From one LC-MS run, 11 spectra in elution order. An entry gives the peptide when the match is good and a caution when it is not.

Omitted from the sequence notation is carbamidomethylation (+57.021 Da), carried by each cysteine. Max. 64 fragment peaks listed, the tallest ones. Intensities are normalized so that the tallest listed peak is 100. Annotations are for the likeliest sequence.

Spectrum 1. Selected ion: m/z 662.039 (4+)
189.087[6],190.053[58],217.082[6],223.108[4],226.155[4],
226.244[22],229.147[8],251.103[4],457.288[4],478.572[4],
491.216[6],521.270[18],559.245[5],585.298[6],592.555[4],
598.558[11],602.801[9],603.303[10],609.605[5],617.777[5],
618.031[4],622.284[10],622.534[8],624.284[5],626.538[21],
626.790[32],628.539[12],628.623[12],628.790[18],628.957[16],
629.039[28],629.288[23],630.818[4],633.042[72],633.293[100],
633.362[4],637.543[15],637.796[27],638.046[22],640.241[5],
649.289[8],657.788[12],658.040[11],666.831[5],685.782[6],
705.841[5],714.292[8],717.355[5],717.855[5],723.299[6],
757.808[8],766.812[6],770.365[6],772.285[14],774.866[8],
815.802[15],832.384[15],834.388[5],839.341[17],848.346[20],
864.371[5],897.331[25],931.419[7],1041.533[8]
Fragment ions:
* 457.288 = y(4)
* 229.147 = y(4)++
* 1041.533 = y(9)
* 521.270 = y(9)++
* 602.801 = y(10)++ +Y
* 666.831 = y(11)++ +Q
* 717.355 = y(12)++ +T
* 478.572 = y(12)+++
* 774.866 = y(13)++ +D
* 832.384 = y(14)++ +D
* 585.298 = b(5)
* 931.419 = y(16)-H3PO4++
* 637.543 = parent-H3PO4++++
* 657.788 = parent-NH3++++
* 603.303 = y(10)++ isotope
* 637.796 = parent-H3PO4++++ isotope
* 638.046 = parent-H3PO4++++ 2nd isotope
* 658.040 = parent-NH3++++ isotope
* 717.855 = y(12)++ isotope
Hits:
1. KQVNDTS[Phospho]EDDTQYPKEDDGKPR (fair)
2. KQVNDT[Phospho]SEDDTQYPKEDDGKPR (speculative)
The site of the modification is ambiguous.

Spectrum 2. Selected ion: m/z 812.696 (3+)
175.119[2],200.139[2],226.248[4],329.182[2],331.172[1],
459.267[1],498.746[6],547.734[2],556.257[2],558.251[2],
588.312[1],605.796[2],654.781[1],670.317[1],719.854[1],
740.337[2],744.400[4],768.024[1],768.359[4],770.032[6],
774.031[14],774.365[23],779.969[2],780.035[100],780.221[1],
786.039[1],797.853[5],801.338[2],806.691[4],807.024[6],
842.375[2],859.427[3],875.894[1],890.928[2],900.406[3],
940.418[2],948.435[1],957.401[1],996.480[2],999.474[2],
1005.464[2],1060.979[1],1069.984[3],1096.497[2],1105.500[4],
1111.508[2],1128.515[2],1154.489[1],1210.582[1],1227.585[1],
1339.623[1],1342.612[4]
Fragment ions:
* 175.119 = y(1) +R
* 842.375 = y(7)
* 957.401 = y(8) +D
* 547.734 = y(9)++ +H
* 654.781 = y(11)++ +VD
* 1154.489 = y(20)++
* 200.139 = b(2) +KA
* 329.182 = b(3) +E
* 558.251 = b(5) +ND
* 801.338 = b(7) +EN
* 900.406 = b(8) +V
* 999.474 = b(9) +V
* 1128.515 = b(10) +E
* 1227.585 = b(11) +V
* 1342.612 = b(12) +D
* 740.337 = b(13)++ +H
* 797.853 = b(14)++ +D
* 875.894 = b(16)++ +GV
* 940.418 = b(17)++ +E
* 331.172 = y(3)-H3PO4
* 459.267 = y(4)-H3PO4
* 588.312 = y(5)-H3PO4
* 744.400 = y(7)-H3PO4
* 859.427 = y(8)-H3PO4
* 996.480 = y(9)-H3PO4
* 498.746 = y(9)-H3PO4++
* 605.796 = y(11)-H3PO4++
* 1339.623 = y(12)-H3PO4
* 670.317 = y(12)-H3PO4++
* 719.854 = y(13)-H3PO4++
* 890.928 = y(16)-H3PO4++
* 948.435 = y(17)-H3PO4++
* 1005.464 = y(18)-H3PO4++
* 1069.984 = y(19)-H3PO4++
* 1105.500 = y(20)-H3PO4++
* 780.035 = parent-H3PO4+++
* 806.691 = parent-H2O+++
* 807.024 = parent-NH3+++
Hits:
1. KAENDENVVEVDHDGVEKSS[Phospho]R (tentative)
2. KAENDENVVEVDHDGVEKS[Phospho]SR (tentative)
The site of the modification is ambiguous.

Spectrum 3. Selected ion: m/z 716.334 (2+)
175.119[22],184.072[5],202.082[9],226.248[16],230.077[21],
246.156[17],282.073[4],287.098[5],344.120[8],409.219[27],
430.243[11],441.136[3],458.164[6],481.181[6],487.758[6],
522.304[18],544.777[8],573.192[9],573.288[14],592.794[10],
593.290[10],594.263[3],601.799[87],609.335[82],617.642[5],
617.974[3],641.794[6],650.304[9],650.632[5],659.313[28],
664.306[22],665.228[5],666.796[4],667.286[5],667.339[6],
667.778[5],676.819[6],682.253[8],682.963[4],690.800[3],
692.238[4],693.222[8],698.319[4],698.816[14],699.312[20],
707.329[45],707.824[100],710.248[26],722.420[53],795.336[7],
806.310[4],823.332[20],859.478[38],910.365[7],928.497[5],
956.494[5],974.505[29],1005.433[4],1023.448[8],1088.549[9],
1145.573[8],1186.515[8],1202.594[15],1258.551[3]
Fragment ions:
* 175.119 = y(1) +R
* 246.156 = y(2) +A
* 409.219 = y(3) +Y
* 522.304 = y(4) +L
* 609.335 = y(5) +S
* 722.420 = y(6) +I
* 859.478 = y(7) +H
* 430.243 = y(7)++
* 974.505 = y(8) +D
* 487.758 = y(8)++
* 1088.549 = y(9) +N
* 544.777 = y(9)++
* 1145.573 = y(10) +G
* 573.288 = y(10)++
* 1202.594 = y(11) +G
* 601.799 = y(11)++
* 659.313 = y(12)++ +D
* 230.077 = b(2) +ND
* 287.098 = b(3) +G
* 344.120 = b(4) +G
* 458.164 = b(5) +N
* 573.192 = b(6) +D
* 710.248 = b(7) +H
* 823.332 = b(8) +I
* 910.365 = b(9) +S
* 1023.448 = b(10) +L
* 1186.515 = b(11) +Y
* 956.494 = y(8)-H2O
* 592.794 = y(11)-H2O++
* 593.290 = y(11)-NH3++
* 650.304 = y(12)-H2O++
* 441.136 = b(5)-NH3
* 692.238 = b(7)-H2O
* 693.222 = b(7)-NH3
* 806.310 = b(8)-NH3
* 1005.433 = b(10)-H2O
* 202.082 = a(2)
* 682.253 = a(7)
* 795.336 = a(8)
* 707.329 = parent-H2O++
* 707.824 = parent-NH3++
Hits:
1. NDGGNDHISLYAR (firm)
Backbone bonds with an ion: 12 of 12

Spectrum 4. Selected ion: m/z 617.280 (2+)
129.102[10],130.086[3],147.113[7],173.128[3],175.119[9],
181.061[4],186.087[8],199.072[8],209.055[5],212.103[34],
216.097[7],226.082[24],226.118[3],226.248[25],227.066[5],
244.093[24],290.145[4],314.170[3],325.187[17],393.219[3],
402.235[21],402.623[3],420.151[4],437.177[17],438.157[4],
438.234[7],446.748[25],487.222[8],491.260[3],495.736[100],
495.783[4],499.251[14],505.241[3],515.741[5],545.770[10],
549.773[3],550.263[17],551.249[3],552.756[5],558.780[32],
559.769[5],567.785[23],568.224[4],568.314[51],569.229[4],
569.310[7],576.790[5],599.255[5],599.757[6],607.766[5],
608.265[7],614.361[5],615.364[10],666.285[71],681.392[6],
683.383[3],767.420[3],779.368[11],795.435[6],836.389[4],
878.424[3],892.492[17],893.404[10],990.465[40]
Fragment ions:
* 147.113 = y(1) +K
* 402.235 = y(4) +PSA
* 569.229 = y(5) +S[Phospho]
* 666.285 = y(6) +P
* 779.368 = y(7) +L
* 893.404 = y(8) +N
* 990.465 = y(9) +P
* 495.736 = y(9)++
* 552.756 = y(10)++ +N
* 244.093 = b(2) +EN
* 129.102 = y(1)-H2O
* 130.086 = y(1)-NH3
* 568.314 = y(6)-H3PO4
* 681.392 = y(7)-H3PO4
* 795.435 = y(8)-H3PO4
* 892.492 = y(9)-H3PO4
* 446.748 = y(9)-H3PO4++
* 487.222 = y(9)-NH3++
* 226.082 = b(2)-H2O
* 227.066 = b(2)-NH3
* 437.177 = b(4)-H2O
* 438.157 = b(4)-NH3
* 550.263 = b(5)-H2O
* 551.249 = b(5)-NH3
* 216.097 = a(2)
* 212.103 = int. NP
* 325.187 = int. PNL
Hits:
1. ENPNLPS[Phospho]PSAK (firm)
Backbone bonds with an ion: 8 of 10

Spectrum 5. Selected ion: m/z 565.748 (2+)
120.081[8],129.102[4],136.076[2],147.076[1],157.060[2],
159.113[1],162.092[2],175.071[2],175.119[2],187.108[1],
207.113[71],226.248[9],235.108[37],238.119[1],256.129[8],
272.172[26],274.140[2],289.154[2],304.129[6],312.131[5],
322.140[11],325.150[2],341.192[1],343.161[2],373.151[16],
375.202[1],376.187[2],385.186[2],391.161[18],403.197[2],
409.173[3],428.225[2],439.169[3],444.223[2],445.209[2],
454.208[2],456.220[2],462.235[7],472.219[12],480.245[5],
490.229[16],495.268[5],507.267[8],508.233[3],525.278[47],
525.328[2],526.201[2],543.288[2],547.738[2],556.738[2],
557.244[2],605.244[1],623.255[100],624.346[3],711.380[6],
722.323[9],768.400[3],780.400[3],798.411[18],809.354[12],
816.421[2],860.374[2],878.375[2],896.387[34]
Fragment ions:
* 175.119 = y(1) +R
* 272.172 = y(2) +P
* 439.169 = y(3) +S[Phospho]
* 526.201 = y(4) +S
* 623.255 = y(5) +P
* 312.131 = y(5)++
* 722.323 = y(6) +V
* 809.354 = y(7) +S
* 896.387 = y(8) +S
* 235.108 = b(2) +SF
* 322.140 = b(3) +S
* 409.173 = b(4) +S
* 341.192 = y(3)-H3PO4
* 428.225 = y(4)-H3PO4
* 525.278 = y(5)-H3PO4
* 605.244 = y(5)-H2O
* 624.346 = y(6)-H3PO4
* 711.380 = y(7)-H3PO4
* 798.411 = y(8)-H3PO4
* 878.375 = y(8)-H2O
* 304.129 = b(3)-H2O
* 391.161 = b(4)-H2O
* 490.229 = b(5)-H2O
* 207.113 = a(2)
* 556.738 = parent-H2O++
* 147.076 = int. SS-CO
* 157.060 = int. SS-H2O
* 159.113 = int. SV-CO
* 175.071 = int. SS
* 187.108 = int. SV
* 256.129 = int. SSV-H2O
* 274.140 = int. SSV
* 120.081 = imm. F
* 557.244 = parent-H2O++ isotope
Hits:
1. SFSSVPSS[Phospho]PR (firm)
Backbone bonds with an ion: 8 of 9

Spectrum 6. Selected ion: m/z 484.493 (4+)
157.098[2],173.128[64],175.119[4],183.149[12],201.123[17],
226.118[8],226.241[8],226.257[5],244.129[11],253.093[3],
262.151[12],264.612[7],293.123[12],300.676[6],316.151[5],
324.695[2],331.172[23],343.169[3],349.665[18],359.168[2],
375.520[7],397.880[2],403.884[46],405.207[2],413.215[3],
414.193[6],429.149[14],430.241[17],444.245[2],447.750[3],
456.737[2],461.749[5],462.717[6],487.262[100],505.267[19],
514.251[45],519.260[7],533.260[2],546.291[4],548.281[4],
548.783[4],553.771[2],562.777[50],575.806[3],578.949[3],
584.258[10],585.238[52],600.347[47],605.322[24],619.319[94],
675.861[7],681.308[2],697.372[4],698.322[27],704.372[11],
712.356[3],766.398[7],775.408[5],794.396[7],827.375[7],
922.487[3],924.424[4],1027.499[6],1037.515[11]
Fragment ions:
* 175.119 = y(1) +R
* 262.151 = y(2) +S
* 429.149 = y(3) +S[Phospho]
* 264.612 = y(4)++ +V
* 585.238 = y(5) +G
* 293.123 = y(5)++
* 698.322 = y(6) +L
* 349.665 = y(6)++
* 578.949 = y(15)+++
* 201.123 = b(2) +SI
* 316.151 = b(3) +D
* 444.245 = b(4) +K
* 775.408 = b(7) +PPH
* 456.737 = b(8)++ +H
* 1027.499 = b(9) +D
* 514.251 = b(9)++
* 343.169 = b(9)+++
* 562.777 = b(10)++ +P
* 375.520 = b(10)+++
* 619.319 = b(11)++ +I
* 413.215 = b(11)+++
* 675.861 = b(12)++ +L
* 704.372 = b(13)++ +G
* 331.172 = y(3)-H3PO4
* 430.241 = y(4)-H3PO4
* 487.262 = y(5)-H3PO4
* 600.347 = y(6)-H3PO4
* 300.676 = y(6)-H3PO4++
* 697.372 = y(13)-H3PO4++
* 553.771 = b(10)-H2O++
* 173.128 = a(2)
* 157.098 = int. GV
* 244.129 = int. DK
* 253.093 = int. HD
* 584.258 = int. PPHHD
* 681.308 = int. PPHHDP
Hits:
1. SIDKPPHHDPILGVS[Phospho]SR (good)
2. SIDKPPHHDPILGVSS[Phospho]R (speculative)
The site of the modification is ambiguous.
Backbone bonds with an ion: 13 of 16

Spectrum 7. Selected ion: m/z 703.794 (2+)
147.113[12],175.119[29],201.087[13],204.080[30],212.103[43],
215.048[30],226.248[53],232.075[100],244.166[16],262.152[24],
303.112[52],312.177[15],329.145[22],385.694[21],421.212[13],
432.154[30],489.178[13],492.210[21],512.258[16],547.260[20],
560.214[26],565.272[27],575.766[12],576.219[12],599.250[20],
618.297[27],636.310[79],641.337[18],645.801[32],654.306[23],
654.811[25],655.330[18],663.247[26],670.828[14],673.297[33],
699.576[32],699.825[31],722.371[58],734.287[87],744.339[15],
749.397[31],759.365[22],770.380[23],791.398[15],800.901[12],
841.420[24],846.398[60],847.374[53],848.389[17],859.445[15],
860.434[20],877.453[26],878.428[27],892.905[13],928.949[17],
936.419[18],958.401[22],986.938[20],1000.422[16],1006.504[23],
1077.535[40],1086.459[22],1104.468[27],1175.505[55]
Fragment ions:
* 175.119 = y(1) +R
* 262.152 = y(2) +S
* 576.219 = y(4) +S[Phospho]F
* 663.247 = y(5) +S
* 734.287 = y(6) +A
* 847.374 = y(7) +I
* 1104.468 = y(9) +EQ
* 1175.505 = y(10) +A
* 232.075 = b(2) +AC
* 303.112 = b(3) +A
* 432.154 = b(4) +E
* 560.214 = b(5) +Q
* 673.297 = b(6) +I
* 744.339 = b(7) +A
* 565.272 = y(5)-H3PO4
* 636.310 = y(6)-H3PO4
* 749.397 = y(7)-H3PO4
* 877.453 = y(8)-H3PO4
* 958.401 = y(8)-NH3
* 1006.504 = y(9)-H3PO4
* 1086.459 = y(9)-H2O
* 1077.535 = y(10)-H3PO4
* 204.080 = a(2)
* 654.811 = parent-H3PO4++
* 201.087 = int. AE
* 329.145 = int. AEQ
* 489.178 = int. CAEQ
Hits:
1. ACAEQIASS[Phospho]FSR (fair)
2. ACAEQIASSFS[Phospho]R (speculative)
The site of the modification is ambiguous.

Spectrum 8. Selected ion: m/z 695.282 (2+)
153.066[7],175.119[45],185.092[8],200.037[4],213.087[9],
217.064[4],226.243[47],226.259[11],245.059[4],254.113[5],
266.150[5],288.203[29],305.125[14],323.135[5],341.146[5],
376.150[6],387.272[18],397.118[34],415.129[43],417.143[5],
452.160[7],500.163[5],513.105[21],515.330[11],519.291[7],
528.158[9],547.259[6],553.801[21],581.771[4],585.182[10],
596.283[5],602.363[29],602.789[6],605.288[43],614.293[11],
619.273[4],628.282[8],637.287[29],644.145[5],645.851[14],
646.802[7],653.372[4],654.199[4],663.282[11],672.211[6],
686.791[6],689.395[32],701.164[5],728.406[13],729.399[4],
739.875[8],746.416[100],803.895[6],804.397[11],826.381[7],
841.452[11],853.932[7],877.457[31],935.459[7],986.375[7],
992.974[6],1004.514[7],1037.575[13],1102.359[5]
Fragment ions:
* 175.119 = y(1) +R
* 288.203 = y(2) +I
* 387.272 = y(3) +V
* 515.330 = y(4) +Q
* 602.363 = y(5) +S
* 689.395 = y(6) +S
* 746.416 = y(7) +G
* 877.457 = y(8) +M
* 513.105 = b(4)
* 644.145 = b(5) +M
* 701.164 = b(6) +G
* 1102.359 = b(10)
* 728.406 = y(7)-H2O
* 547.259 = y(10)-H3PO4++
* 415.129 = b(4)-H3PO4
* 663.282 = parent-CH4SO++
Hits:
1. [Gln->pyro-Glu]-QSS[Phospho]M[Oxidation]MGSSQVIR (good)
2. [Gln->pyro-Glu]-QS[Phospho]SM[Oxidation]MGSSQVIR (speculative)
The site of the modification is ambiguous.
Backbone bonds with an ion: 8 of 11

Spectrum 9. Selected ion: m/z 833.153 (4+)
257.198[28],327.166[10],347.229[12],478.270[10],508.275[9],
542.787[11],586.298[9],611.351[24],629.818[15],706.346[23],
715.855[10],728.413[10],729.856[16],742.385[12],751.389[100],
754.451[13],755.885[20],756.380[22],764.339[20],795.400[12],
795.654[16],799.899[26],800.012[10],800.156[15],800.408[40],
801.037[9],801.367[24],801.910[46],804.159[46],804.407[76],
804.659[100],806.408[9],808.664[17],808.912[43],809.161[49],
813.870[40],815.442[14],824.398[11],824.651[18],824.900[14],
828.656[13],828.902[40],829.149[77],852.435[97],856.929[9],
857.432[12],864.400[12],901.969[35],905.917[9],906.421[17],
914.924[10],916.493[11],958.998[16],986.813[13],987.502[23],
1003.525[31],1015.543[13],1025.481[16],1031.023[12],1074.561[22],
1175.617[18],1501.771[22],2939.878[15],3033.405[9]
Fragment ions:
* 347.229 = y(3) +TVK
* 478.270 = y(4) +M
* 728.413 = y(6) +HL
* 815.442 = y(7) +S
* 916.493 = y(8) +T
* 1003.525 = y(9) +S
* 1074.561 = y(10) +A
* 1175.617 = y(11) +T
* 1501.771 = y(14) +PTQ
* 751.389 = y(14)++
* 801.910 = y(15)++ +T
* 852.435 = y(16)++ +T
* 901.969 = y(17)++ +V
* 958.998 = y(18)++ +N
* 987.502 = y(19)++ +G
* 1031.023 = y(20)++ +S
* 801.367 = y(23)+++ +SS[Phospho]S
* 257.198 = b(2) +KK
* 754.451 = b(7)
* 1015.543 = b(10) +SSS
* 508.275 = b(10)++
* 764.339 = b(15)++
* 813.870 = b(16)++ +V
* 864.400 = b(17)++ +T
* 914.924 = b(18)++ +T
* 742.385 = y(14)-H2O++
* 542.787 = b(11)-H3PO4++
* 586.298 = b(12)-H3PO4++
* 629.818 = b(13)-H3PO4++
* 905.917 = b(18)-H2O++
* 808.664 = parent-H3PO4++++
* 828.656 = parent-H2O++++
* 828.902 = parent-NH3++++
* 327.166 = int. PTQ
* 808.912 = parent-H3PO4++++ isotope
* 809.161 = parent-H3PO4++++ 2nd isotope
* 829.149 = parent-NH3++++ isotope
* 906.421 = b(18)-H2O++ isotope
Hits:
1. KKPEASLSSSS[Phospho]SSGNVTTPTQTASTSHLMTVK (fair)
2. KKPEASLSSSSS[Phospho]SGNVTTPTQTASTSHLMTVK (speculative)
The site of the modification is ambiguous.

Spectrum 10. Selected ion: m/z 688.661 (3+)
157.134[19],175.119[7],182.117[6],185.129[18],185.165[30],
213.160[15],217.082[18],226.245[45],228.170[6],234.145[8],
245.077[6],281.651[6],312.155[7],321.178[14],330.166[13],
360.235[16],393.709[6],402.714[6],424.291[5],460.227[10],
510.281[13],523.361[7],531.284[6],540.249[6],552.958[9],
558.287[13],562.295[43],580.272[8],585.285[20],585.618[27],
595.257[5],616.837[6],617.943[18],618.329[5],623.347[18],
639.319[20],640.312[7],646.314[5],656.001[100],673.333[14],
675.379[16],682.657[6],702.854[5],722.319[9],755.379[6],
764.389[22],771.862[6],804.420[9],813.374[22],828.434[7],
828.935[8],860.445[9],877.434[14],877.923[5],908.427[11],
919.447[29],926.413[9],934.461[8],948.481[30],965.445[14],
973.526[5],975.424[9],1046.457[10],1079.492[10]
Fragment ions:
* 360.235 = y(3) +GRK
* 562.295 = y(5) +SD
* 281.651 = y(5)++
* 675.379 = y(6) +I
* 804.420 = y(7) +E
* 402.714 = y(7)++
* 919.447 = y(8) +D
* 460.227 = y(8)++
* 722.319 = y(12)++
* 771.862 = y(13)++ +V
* 926.413 = y(15)++ +KT[Phospho]
* 617.943 = y(15)+++
* 213.160 = b(2) +LV
* 393.709 = y(7)-H2O++
* 558.287 = y(10)-H3PO4++
* 673.333 = y(12)-H3PO4++
* 813.374 = y(14)-H3PO4++
* 424.291 = b(4)-H3PO4
* 523.361 = b(5)-H3PO4
* 934.461 = b(8)-H3PO4
* 646.314 = b(11)-H3PO4++
* 702.854 = b(12)-H3PO4++
* 185.165 = a(2)
* 656.001 = parent-H3PO4+++
* 682.657 = parent-H2O+++
* 217.082 = int. DE-CO
* 228.170 = int. VK
* 245.077 = int. DE
* 312.155 = int. VTE-H2O
* 330.166 = int. VTE
Hits:
1. LVKT[Phospho]VTET[Phospho]IDEISDGRK (good)
2. LVKT[Phospho]VT[Phospho]ETIDEISDGRK (speculative)
The site of the modification is ambiguous.
Backbone bonds with an ion: 8 of 16

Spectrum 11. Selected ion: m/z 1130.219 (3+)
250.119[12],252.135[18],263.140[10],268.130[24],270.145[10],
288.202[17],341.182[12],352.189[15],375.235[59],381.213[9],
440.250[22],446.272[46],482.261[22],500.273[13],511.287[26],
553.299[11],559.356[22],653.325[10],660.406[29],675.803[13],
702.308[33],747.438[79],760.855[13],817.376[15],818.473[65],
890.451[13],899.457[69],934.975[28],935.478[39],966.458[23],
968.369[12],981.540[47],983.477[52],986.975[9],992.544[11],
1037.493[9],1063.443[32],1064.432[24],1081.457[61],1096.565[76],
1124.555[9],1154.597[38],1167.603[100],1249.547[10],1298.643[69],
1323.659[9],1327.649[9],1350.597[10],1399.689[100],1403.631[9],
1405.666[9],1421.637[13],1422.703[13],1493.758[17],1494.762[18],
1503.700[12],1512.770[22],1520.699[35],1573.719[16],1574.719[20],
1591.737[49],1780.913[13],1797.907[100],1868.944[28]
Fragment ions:
* 288.202 = y(2) +LR
* 375.235 = y(3) +S
* 446.272 = y(4) +A
* 559.356 = y(5) +L
* 660.406 = y(6) +T
* 747.438 = y(7) +S
* 818.473 = y(8) +A
* 981.540 = y(9) +Y
* 1096.565 = y(10) +D
* 1167.603 = y(11) +A
* 1298.643 = y(12) +M
* 1399.689 = y(13) +T
* 1512.770 = y(14) +L
* 1797.907 = y(17) +PST
* 899.457 = y(17)++
* 1868.944 = y(18) +A
* 934.975 = y(18)++
* 1154.597 = y(23)++
* 968.369 = b(9)
* 1081.457 = b(10) +L
* 1249.547 = b(12) +PA
* 1350.597 = b(13) +T
* 1421.637 = b(14) +A
* 1520.699 = b(15) +V
* 1591.737 = b(16) +A
* 1494.762 = y(14)-H2O
* 890.451 = y(17)-H2O++
* 983.477 = b(10)-H3PO4
* 1063.443 = b(10)-H2O
* 1064.432 = b(10)-NH3
* 1323.659 = b(14)-H3PO4
* 1403.631 = b(14)-H2O
* 1493.758 = b(16)-H3PO4
* 1573.719 = b(16)-H2O
* 1574.719 = b(16)-NH3
* 252.135 = int. PAT-H2O
* 270.145 = int. PAT
* 341.182 = int. PATA
* 440.250 = int. PATAV
* 500.273 = int. PSTLT
* 511.287 = int. PATAVA
* 935.478 = y(18)++ isotope
Hits:
1. SVS[Phospho]PTSNSQLPATAVAPSTLTMADYASTLASLR (tentative)
2. S[Phospho]VSPTSNSQLPATAVAPSTLTMADYASTLASLR (speculative)
3. SVSPTSNS[Phospho]QLPATAVAPSTLTMADYASTLASLR (speculative)
4. SVSPTS[Phospho]NSQLPATAVAPSTLTMADYASTLASLR (speculative)
The site of the modification is ambiguous.

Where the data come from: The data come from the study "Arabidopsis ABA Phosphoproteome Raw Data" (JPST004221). Sample: Arabidopsis thaliana. The sample: strain: Col-0; genotype: wild type; material: root; treatment: abscisic acid (ABA); dose: 50 µM; time: 0 min; extract: phosphopeptide enrichment (HAMMOC). The proteins underwent trypsin digestion. Fragment spectra were generated by HCD and measured on Q Exactive.